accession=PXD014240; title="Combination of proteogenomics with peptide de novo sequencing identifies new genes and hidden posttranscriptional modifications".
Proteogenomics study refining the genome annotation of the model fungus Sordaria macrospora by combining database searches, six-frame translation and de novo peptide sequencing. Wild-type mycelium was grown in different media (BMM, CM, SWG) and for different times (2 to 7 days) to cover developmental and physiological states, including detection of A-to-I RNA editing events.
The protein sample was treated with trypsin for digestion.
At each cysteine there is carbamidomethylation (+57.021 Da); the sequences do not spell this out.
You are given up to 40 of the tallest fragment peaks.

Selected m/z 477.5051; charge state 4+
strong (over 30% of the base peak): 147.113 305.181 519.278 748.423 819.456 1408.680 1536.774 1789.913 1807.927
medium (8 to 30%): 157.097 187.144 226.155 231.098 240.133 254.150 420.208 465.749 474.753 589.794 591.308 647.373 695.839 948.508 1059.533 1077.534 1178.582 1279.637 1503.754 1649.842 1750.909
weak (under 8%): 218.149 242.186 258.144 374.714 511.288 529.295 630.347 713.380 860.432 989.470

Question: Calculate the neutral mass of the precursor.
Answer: With 1.00728 as the proton mass, (m/z − 1.00728) × 4 = 1905.991 Da.

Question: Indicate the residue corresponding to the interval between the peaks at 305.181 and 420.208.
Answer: Observed 115.027, residue mass 115.027, matched to aspartate (D).

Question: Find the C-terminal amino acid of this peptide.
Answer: The residue is lysine (K).

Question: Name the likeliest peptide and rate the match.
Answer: VGTLKETTEEATKVDSAK - high

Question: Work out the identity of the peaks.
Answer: y1 (147.113), b2 (157.097), y2 (218.149), int(ET) (231.098), b3-H2O (240.133), int(LK) (242.186), b3 (258.144), y3 (305.181), y7 2+ (374.714), y4 (420.208), y9-H2O 2+ (465.749), y9 2+ (474.753), y5 (519.278), y11 2+ (589.794), y6-NH3 (630.347), y6 (647.373), y13-H2O 2+ (695.839), y7 (748.423), y8 (819.456), y9 (948.508), y10-H2O (1059.533), y10 (1077.534), y11 (1178.582), y12 (1279.637), y13 (1408.680), y14 (1536.774), y15 (1649.842), y16 (1750.909), y17-H2O (1789.913), y17 (1807.927)